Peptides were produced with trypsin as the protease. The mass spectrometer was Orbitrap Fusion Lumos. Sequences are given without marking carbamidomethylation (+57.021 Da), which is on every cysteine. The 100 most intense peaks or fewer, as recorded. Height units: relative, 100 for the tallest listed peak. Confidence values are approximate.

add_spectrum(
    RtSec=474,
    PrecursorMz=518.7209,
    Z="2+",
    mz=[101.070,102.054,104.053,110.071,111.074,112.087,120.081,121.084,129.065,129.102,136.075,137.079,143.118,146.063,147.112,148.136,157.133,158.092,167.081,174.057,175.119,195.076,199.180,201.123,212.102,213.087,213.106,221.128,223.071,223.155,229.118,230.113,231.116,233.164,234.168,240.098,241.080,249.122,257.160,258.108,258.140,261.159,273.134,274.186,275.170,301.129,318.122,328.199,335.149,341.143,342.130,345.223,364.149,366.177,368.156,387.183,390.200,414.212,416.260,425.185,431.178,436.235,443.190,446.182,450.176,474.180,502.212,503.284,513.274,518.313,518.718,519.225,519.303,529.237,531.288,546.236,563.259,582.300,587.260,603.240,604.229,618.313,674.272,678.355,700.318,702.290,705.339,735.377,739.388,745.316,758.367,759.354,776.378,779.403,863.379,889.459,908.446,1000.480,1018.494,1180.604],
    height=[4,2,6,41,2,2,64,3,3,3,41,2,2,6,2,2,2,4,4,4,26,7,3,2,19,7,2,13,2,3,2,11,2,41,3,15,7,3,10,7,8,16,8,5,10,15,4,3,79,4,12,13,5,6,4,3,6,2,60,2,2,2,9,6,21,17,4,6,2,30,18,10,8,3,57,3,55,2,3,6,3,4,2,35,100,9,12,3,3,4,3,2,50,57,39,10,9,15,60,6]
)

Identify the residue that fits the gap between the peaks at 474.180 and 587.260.
The peaks are 113.080 apart, matching leucine or isoleucine (L/I) with residue mass 113.084.

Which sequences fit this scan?
(ac)-MYHIDCR (confidence 99%)

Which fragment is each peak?
104.053 → M immonium
110.071 → H immonium
111.074 → H immonium iso1
112.087 → R-NH3 immonium
136.075 → Y immonium
137.079 → Y immonium iso1
146.063 → a1
158.092 → y1-NH3
174.057 → b1
175.119 → y1
318.122 → y2-NH3
335.149 → y2
366.177 → internal HID
414.212 → internal YHI
446.182 → a3
450.176 → y3
474.180 → b3
518.718 → prec(2+)
529.237 → internal YHID
546.236 → y4-NH3
563.259 → y4
587.260 → b4
700.318 → y5
702.290 → b5
863.379 → y6